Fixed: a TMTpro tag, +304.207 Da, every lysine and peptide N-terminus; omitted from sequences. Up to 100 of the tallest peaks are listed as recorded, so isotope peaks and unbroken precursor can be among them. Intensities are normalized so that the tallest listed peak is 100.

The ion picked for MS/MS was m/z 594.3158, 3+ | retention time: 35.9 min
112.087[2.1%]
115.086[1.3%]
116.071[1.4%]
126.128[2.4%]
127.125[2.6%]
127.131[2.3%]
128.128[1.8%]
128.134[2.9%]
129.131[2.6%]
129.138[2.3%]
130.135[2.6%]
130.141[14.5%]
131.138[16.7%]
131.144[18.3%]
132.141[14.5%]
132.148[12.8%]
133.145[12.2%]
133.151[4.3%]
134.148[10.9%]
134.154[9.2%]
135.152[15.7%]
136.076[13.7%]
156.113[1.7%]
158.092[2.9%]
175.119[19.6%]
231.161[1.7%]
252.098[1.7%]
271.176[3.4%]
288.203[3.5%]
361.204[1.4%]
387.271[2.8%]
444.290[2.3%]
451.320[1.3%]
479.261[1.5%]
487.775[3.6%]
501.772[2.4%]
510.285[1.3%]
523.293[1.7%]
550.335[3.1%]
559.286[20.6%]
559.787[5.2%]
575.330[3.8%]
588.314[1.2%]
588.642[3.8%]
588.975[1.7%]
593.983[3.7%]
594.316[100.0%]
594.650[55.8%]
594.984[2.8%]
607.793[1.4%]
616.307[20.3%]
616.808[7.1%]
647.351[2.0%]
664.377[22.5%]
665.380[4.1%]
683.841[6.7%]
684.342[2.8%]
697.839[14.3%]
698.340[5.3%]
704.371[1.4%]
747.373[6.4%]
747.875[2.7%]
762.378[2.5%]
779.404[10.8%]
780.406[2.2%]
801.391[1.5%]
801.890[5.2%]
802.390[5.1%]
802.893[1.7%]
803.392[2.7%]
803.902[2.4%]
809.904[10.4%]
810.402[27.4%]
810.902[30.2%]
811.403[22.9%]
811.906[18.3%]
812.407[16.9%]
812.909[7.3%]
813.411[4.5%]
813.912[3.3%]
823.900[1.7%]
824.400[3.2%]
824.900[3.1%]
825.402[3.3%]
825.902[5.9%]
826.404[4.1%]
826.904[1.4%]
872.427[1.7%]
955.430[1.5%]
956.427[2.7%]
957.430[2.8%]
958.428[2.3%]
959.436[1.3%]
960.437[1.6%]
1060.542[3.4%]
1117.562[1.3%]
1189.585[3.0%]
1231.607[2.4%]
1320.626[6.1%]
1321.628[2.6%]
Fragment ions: y1 at 175.119 | y2 at 288.203 | y3 at 387.271 | y4 at 550.335 | y5 at 664.377 | y6 at 779.404 | y9 at 1060.542 | y10 at 1189.585 | y11 at 1320.626 | b1 2+ at 231.161 | b3 2+ at 361.204 | b6 2+ at 501.772 | b7 at 1117.562 | b7 2+ at 559.286 | b8 at 1231.607 | b8 2+ at 616.307 | b9 2+ at 697.839 | b10 2+ at 747.373 | y1-NH3 at 158.092 | y2-NH3 at 271.176 | y5-NH3 at 647.351 | y6-NH3 at 762.378 | b2-NH3 at 575.330 | b3-NH3 at 704.371 | b4-NH3 at 801.391 | b5-NH3 at 872.427 | b8-NH3 2+ at 607.793 | parent-H2O 3+ at 588.314 | parent-NH3 3+ at 588.642 | parent 3+ at 594.316 | Imm-R-NH3 at 112.087 | Imm-Y at 136.076 | tag reporter at 126.128 | tag reporter at 127.125 | tag reporter at 127.131 | tag reporter at 128.128 | tag reporter at 128.134 | tag reporter at 129.131 | tag reporter at 129.138 | tag reporter at 130.135 | tag reporter at 130.141 | tag reporter at 131.138 | tag reporter at 131.144 | tag reporter at 132.141 | tag reporter at 132.148 | tag reporter at 133.145 | tag reporter at 133.151 | tag reporter at 134.148 | tag reporter at 134.154 | tag reporter at 135.152 | b7 2+ isotope at 559.787 | parent-NH3 3+ isotope at 588.975 | parent 3+ isotope at 594.650 | parent 3+ 2nd isotope at 594.984 | b8 2+ isotope at 616.808 | y5 isotope at 665.380 | b9 2+ isotope at 698.340 | b10 2+ isotope at 747.875 | y6 isotope at 780.406 | y11 isotope at 1321.628
Peptide matches:
* RMED(-18.01)ALDNYVIR 0.90
Precursor error: -0.4 ppm; Backbone bonds with an ion: 9 of 11; Organism: Mus musculus

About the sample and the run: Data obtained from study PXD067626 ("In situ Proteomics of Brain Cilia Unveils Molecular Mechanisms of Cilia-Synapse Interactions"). In terms of species, the sample is from Mus musculus. Sample conditions: extract: streptavidin-enriched biotinylated proteins; fraction: fraction 4. Digested with trypsin. How were the ions fragmented? By HCD.